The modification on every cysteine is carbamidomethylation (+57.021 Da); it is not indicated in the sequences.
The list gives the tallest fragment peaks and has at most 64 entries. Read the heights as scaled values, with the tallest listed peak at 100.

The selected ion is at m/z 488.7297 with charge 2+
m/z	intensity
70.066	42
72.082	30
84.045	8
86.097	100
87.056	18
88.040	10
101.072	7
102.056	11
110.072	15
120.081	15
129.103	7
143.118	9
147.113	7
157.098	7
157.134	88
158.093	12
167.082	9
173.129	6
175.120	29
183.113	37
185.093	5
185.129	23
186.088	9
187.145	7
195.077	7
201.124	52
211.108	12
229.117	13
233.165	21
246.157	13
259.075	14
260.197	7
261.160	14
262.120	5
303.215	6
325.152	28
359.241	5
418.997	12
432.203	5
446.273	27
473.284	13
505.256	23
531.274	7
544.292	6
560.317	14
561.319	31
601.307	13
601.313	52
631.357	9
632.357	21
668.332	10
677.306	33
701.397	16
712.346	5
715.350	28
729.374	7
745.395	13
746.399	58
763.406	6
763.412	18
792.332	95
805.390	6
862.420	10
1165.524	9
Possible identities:
1. ALDGDMQAR, probability 99%
Formula: C38H65N13O15S
Share of listed intensity explained: 35%
Cleavages seen: 5 of 8
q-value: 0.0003
Measured neutral mass: 975.445 Da
Peak assignments:
86.097: imm. L/I
792.332: y7
157.134: a2
677.306: y6
175.120: y1
185.129: b2
505.256: y4
246.157: y2
158.093: y1-NH3
88.040: imm. D
84.045: imm. Q-NH3
101.072: imm. Q

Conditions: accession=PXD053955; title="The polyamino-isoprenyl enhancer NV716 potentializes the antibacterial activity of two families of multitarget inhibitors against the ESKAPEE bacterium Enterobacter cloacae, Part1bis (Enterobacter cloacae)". Sampled organism(s): Enterobacter cloacae. Sample details: strain: ATCC 23355; material: cell lysate; extract: streptavidin enrichment of click-labelled proteins. The protease used was trypsin. The mass spectrometer used for acquisition was Q Exactive Plus. Charge deconvolution was applied to those fragments whose charge was readable.